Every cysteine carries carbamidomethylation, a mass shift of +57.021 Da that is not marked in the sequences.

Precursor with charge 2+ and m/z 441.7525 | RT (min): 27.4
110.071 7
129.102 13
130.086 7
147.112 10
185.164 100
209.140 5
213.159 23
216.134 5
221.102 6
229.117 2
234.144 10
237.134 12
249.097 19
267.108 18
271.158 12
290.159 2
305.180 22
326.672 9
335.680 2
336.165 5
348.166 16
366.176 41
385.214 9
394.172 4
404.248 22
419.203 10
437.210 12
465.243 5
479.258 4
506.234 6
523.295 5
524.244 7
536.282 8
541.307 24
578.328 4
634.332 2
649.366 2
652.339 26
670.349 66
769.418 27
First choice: IVEHVASK (secure)
PTMs: none
Precursor error: -7.5 ppm
Backbone bonds with an ion: 7 of 7
Source protein: Phosphoserine phosphatase (PSPH, P78330)
Protein positions: 115-122
Peak annotations:
mz,ion
110.071,Imm-H
129.102,y1-H2O
130.086,y1-NH3
147.112,y1
185.164,a2
209.140,int HV-CO
213.159,b2
216.134,y2-H2O
229.117,int VE
234.144,y2
237.134,int HV
249.097,int EH-H2O
267.108,int EH
271.158,y5^2
305.180,y3
326.672,y6-H2O^2
335.680,y6^2
348.166,int VEH-H2O
366.176,int VEH
385.214,y7^2
404.248,y4
437.210,int EHVA
465.243,int VEHV
479.258,b4
523.295,y5-H2O
541.307,y5
578.328,b5
649.366,b6
652.339,y6-H2O
670.349,y6
769.418,y7

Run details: The biological source of the sample is Homo sapiens. Precursors were fragmented using HCD.